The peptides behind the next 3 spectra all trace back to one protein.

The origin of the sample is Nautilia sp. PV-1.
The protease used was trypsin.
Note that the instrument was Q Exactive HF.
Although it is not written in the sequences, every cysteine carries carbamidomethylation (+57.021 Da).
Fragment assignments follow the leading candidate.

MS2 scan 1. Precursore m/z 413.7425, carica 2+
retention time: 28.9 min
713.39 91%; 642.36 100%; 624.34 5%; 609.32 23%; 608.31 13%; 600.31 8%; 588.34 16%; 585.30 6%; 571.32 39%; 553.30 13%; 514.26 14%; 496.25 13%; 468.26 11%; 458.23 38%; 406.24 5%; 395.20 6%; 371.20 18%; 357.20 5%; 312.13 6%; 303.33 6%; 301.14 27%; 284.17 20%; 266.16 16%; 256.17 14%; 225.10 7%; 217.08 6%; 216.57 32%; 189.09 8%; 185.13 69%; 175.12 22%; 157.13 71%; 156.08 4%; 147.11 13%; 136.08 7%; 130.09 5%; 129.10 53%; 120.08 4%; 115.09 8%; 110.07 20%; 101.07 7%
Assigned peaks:
642.36,y6+
713.39,y7+
157.13,a2+
185.13,b2+
129.10,y1-H2O+
571.32,y5+
458.23,y4+
110.07,imm(H)
284.17,y2+
371.20,y3+
266.16,y2-H2O+
256.17,b3+
147.11,y1+
225.10,int. SH
312.13,int. SSH
130.09,y1-NH3+
357.20,y7++
624.34,y6-H2O+
Putative peptide: IAALSSHK - near certain, 99%

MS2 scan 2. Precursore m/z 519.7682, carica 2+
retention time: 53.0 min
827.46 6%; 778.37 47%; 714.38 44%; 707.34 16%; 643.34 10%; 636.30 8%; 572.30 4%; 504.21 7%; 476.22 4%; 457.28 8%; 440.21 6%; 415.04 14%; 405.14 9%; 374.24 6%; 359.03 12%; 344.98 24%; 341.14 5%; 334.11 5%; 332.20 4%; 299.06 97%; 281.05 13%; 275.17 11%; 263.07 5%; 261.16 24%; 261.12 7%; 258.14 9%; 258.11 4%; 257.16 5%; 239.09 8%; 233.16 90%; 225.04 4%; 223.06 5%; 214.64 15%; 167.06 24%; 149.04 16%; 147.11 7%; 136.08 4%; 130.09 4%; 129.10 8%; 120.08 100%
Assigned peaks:
120.08,imm(F)
233.16,a2+
778.37,y7+
714.38,y7-CH4SO+
261.16,b2+
707.34,y6+
275.17,y2+
643.34,y6-CH4SO+
405.14,int. AADM[Oxidation]
258.14,y2-NH3+
636.30,y5+
129.10,y1-H2O+
457.28,y4-CH4SO+
147.11,y1+
374.24,y3+
827.46,y8-CH4SO+
257.16,y2-H2O+
334.11,int. ADM[Oxidation]
263.07,int. DM[Oxidation]
130.09,y1-NH3+
332.20,b3+
258.11,int. AAD
572.30,y5-CH4SO+
Putative peptide: FLAADM[Oxidation]VQK - near certain, 99%

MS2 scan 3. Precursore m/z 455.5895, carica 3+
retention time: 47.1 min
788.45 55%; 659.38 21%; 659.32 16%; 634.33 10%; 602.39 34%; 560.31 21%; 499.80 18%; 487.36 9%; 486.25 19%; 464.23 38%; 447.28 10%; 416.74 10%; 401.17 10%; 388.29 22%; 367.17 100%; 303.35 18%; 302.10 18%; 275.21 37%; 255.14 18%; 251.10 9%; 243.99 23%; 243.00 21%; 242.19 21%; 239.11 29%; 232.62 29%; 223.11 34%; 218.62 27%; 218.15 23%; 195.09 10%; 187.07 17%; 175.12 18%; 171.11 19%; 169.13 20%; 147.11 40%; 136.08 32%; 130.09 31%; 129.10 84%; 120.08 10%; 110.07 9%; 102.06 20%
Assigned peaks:
367.17,b4+
129.10,y1-H2O+
788.45,y7+
147.11,y1+
464.23,b5+
275.21,y2+
602.39,y5+
130.09,y1-NH3+
232.62,b5++
239.11,b2+
388.29,y3+
242.19,int. IK
102.06,imm(E)
171.11,int. LG
499.80,y9++
302.10,int. GED
187.07,int. GE
195.09,int. HG
401.17,int. GEDV
634.33,b7+
110.07,imm(H)
487.36,y4+
Putative peptide: THGAPLGEDVIKK - near certain, 99%

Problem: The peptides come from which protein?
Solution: Transketolase (tkt, B9L6S7, Nautilia profundicola).

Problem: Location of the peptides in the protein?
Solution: FLAADMVQK (13-21), THGAPLGEDVIKK (253-265), IAALSSHK (421-428).

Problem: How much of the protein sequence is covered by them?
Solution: 30 of 618 residues, which is 5%.